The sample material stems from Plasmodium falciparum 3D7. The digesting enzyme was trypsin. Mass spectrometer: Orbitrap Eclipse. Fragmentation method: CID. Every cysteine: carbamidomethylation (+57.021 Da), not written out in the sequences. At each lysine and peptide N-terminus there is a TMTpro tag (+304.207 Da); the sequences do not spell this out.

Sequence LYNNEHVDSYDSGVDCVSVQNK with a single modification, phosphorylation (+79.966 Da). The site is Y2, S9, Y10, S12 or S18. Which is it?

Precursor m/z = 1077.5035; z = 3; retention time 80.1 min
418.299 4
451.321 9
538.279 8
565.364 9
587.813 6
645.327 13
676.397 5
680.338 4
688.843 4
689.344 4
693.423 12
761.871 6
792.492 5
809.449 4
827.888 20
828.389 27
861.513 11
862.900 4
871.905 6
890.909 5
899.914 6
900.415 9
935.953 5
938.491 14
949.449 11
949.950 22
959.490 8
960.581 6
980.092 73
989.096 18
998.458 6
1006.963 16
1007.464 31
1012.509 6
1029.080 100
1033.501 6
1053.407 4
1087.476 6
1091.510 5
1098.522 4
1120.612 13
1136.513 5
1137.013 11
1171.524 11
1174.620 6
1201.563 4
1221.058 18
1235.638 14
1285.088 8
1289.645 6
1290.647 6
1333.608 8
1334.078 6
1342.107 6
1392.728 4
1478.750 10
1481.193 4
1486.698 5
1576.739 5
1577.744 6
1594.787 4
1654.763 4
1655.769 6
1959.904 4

The ion evidence from b14++ at 949.449, b15++ at 1006.963 and y8 at 1333.608 matches a modified S18 and not a modification on S12. Ion evidence (b11++ at 827.888, b14++ at 949.449 and b15++ at 1006.963) fits S18, not Y10. Localization to S18 is in line with b11++ at 827.888, b14++ at 949.449 and b15++ at 1006.963; localization to S9 is not. site: S18 | peptide: LYNNEHVDSYDSGVDCVS[Phospho]VQNK.

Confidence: 0.99
Assigned peaks: 418.299 b1, 451.321 y1, 538.279 b6++, 565.364 y2, 587.813 b7++, 645.327 b8++, 676.397 y3-NH3, 688.843 b9++, 689.344 b9++ isotope, 693.423 y3, 792.492 y4, 809.449 b4, 827.888 b11++, 828.389 b11++ isotope, 861.513 y5-H3PO4, 890.909 b13-H2O++, 899.914 b13++, 900.415 b13++ isotope, 938.491 b5, 949.449 b14++, 949.950 b14++ isotope, 959.490 y5, 960.581 y6-H3PO4, 998.458 b15-NH3++, 1006.963 b15++, 1007.464 b15++ isotope, 1120.612 y7-H3PO4, 1136.513 b17++, 1137.013 b17++ isotope, 1174.620 b7, 1201.563 y7-NH3, 1235.638 y8-H3PO4, 1289.645 b8, 1290.647 b8 isotope, 1333.608 y8, 1478.750 y11-H3PO4, 1576.739 y11, 1577.744 y11 isotope, 1654.763 b11, 1655.769 b11 isotope